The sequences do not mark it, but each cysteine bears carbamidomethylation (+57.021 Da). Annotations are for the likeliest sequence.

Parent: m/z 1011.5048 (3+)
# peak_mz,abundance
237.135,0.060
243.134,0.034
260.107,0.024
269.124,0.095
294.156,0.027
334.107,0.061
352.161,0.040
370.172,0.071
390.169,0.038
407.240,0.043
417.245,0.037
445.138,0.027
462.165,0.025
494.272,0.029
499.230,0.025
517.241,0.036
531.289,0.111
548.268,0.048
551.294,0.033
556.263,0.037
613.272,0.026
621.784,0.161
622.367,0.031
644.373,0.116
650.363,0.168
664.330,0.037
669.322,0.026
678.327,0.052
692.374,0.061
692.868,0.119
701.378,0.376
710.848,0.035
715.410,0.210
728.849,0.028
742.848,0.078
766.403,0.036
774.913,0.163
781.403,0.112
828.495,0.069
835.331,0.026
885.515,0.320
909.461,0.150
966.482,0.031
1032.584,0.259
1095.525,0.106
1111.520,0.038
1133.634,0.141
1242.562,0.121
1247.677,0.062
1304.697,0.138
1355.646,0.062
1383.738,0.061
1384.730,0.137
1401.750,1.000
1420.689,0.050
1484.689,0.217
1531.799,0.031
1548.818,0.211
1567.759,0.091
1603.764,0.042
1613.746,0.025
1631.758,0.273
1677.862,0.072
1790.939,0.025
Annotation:
  417.245 y_3+
  531.289 y_4+
  644.373 y_5+
  715.410 y_6+
  828.495 y_7+
  885.515 y_8+
  1032.584 y_9+
  1133.634 y_10+
  1247.677 y_11+
  1304.697 y_12+
  1401.750 y_13+
  701.378 y_13++
  1548.818 y_14+
  774.913 y_14++
  1677.862 y_15+
  1790.939 y_16+
  237.135 b_2+
  294.156 b_3+
  407.240 b_4+
  494.272 b_5+
  551.294 b_6+
  650.363 b_7+
  781.403 b_8+
  909.461 b_9+
  966.482 b_10+
  1095.525 b_11+
  548.268 b_11++
  1242.562 b_12+
  621.784 b_12++
  1355.646 b_13+
  678.327 b_13++
  1484.689 b_14+
  742.848 b_14++
  1631.758 b_15+
  1383.738 y_13-H2O+
  1384.730 y_13-NH3+
  692.374 y_13-H2O++
  692.868 y_13-NH3++
  1531.799 y_14-NH3+
  766.403 y_14-NH3++
  613.272 b_12-NH3++
  669.322 b_13-H2O++
  1567.759 b_15-CH4SO+
  1613.746 b_15-H2O+
  1420.689 b_27-H2O++
  622.367 a_7+
  1603.764 a_15+
  243.134 internal LE
  260.107 internal MQ
  269.124 internal PGN
  334.107 internal GEM[Oxidation]
  370.172 internal PGNT
  390.169 internal EM[Oxidation]L
  462.165 internal QGEM[Oxidation]
  517.241 internal PGNTF
Proposed sequence: VHGLSGVMQGEM[Oxidation]LEFPGNTFGLALNLER (high, 99%)
Modifications: oxidation on M12
Molecular formula: C133H210N36O41S2
Calculated monoisotopic mass: 3031.4896 Da
Precursor error: +1.0 ppm
Cleavages seen: 24 of 27
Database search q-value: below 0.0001
Protein: ATP synthase subunit alpha (atpA, Q0K5M5)
Taxon: Cupriavidus necator
Stretches of unproven order: V1-H2, L26-R28

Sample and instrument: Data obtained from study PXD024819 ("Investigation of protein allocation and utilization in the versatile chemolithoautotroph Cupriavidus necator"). Sample organism: Cupriavidus necator H16. Sample conditions: strain: H16 (DSM 428); genome: GCA_000009285.2; material: whole cells; setting: chemostat steady state; medium: minimal medium, ammonium limitation (fructose carbon source); dilution rate: 0.25 per hour. For digestion, trypsin was used. Peptides were fragmented with HCD and the spectra were recorded on Q Exactive HF.